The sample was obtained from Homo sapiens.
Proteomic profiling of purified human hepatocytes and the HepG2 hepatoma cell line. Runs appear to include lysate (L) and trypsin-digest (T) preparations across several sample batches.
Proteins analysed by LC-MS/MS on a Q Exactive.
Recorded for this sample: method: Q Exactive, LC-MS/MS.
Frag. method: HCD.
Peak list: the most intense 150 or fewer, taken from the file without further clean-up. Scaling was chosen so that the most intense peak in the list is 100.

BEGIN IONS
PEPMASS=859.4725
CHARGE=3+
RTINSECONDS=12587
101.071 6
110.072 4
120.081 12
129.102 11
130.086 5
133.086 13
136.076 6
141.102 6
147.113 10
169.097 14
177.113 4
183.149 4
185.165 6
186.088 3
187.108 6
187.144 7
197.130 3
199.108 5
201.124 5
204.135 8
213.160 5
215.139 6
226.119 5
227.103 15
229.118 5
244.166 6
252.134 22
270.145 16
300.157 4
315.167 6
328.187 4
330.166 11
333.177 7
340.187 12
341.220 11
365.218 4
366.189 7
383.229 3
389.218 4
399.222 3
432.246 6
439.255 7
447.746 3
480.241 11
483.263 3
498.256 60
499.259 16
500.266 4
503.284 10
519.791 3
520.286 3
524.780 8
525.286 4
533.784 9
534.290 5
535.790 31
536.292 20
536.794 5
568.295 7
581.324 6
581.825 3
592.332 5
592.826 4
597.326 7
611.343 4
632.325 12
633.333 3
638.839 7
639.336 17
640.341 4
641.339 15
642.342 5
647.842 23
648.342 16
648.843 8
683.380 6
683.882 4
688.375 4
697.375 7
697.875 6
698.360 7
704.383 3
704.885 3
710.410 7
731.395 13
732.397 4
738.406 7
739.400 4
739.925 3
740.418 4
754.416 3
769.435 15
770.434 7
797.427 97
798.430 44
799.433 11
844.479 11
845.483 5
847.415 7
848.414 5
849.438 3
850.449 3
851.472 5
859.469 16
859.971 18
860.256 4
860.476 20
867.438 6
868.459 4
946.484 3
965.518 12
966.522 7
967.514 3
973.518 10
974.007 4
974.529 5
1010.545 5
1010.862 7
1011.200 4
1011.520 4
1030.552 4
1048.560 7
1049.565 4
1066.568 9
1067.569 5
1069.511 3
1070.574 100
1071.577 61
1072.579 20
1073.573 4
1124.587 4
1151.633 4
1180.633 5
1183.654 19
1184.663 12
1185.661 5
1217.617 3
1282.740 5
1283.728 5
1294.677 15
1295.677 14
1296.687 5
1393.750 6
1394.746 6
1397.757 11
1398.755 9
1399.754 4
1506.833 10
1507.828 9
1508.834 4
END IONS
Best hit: GARQLDGVPATIDVLPEIVEAVEGK 99%
Modified residues: none; Molecular formula: C113H190N30O38; Calculated mass: 2575.3857 Da; Intensity explained: 80%; Cleavages seen: 19 of 24; From protein: 2-Hydroxyacid oxidase 1 (HAO1, Q9UJM8); Location: 261-285; Organism: Homo sapiens; Precursor neutral mass: 2575.396 Da; Stretches of unproven order: G1-D6
Peaks accounted for:
101.071  a2
129.102  y1-H2O
130.086  y1-NH3
141.102  internal PA-CO
147.113  y1
169.097  internal PA
185.165  internal VL-CO
187.108  y2-NH3
187.144  internal TI-CO
197.130  internal VP
199.108  internal PE-CO
201.124  internal LD-CO
204.135  y2
213.160  internal VL
215.139  internal TI
227.103  internal PE
229.118  internal LD
252.134  internal PAT-H2O
270.145  internal PAT
300.157  internal VEA
315.167  y3-H2O
328.187  internal IDV
330.166  internal TID
333.177  y3
340.187  internal LPE
383.229  internal PATI
399.222  internal VEAV
432.246  y4
439.255  internal VLPE
447.746  b9^2
483.263  b10^2
498.256  internal PATID
499.259  internal PATID+i
500.266  internal PATID+2i
503.284  y5
524.780  b11-H2O^2
525.286  b11-H2O^2+i
533.784  b11^2
534.290  b11^2+i
535.790  y10^2
536.292  y10^2+i
536.794  y10^2+2i
568.295  internal PEIVE
581.324  b12-H2O^2
581.825  b12-H2O^2+i
592.332  y11^2
597.326  internal PATIDV
632.325  y6
633.333  y6+i
638.839  b13-H2O^2
639.336  internal PEIVEA
640.341  internal PEIVEA+i
641.339  b6
642.342  b6+i
647.842  b13^2
648.342  b13^2+i
648.843  b13^2+2i
688.375  b14-H2O^2
697.375  b14^2
697.875  b14^2+i
698.360  b7
731.395  y7
732.397  y7+i
769.435  a8
770.434  a8+i
797.427  b8
798.430  b8+i
799.433  b8+2i
844.479  y8
845.483  y8+i
859.469  precursor^3
965.518  b10
966.522  b10+i
973.518  y9
974.529  y9+i
1048.560  b11-H2O
1049.565  b11-H2O+i
1066.568  b11
1067.569  b11+i
1070.574  y10
1071.577  y10+i
1072.579  y10+2i
1183.654  y11
1184.663  y11+i
1185.661  y11+2i
1294.677  b13
1295.677  b13+i
1296.687  b13+2i
1393.750  b14
1394.746  b14+i
1397.757  y13
1398.755  y13+i
1399.754  y13+2i
1506.833  b15
1507.828  b15+i
1508.834  b15+2i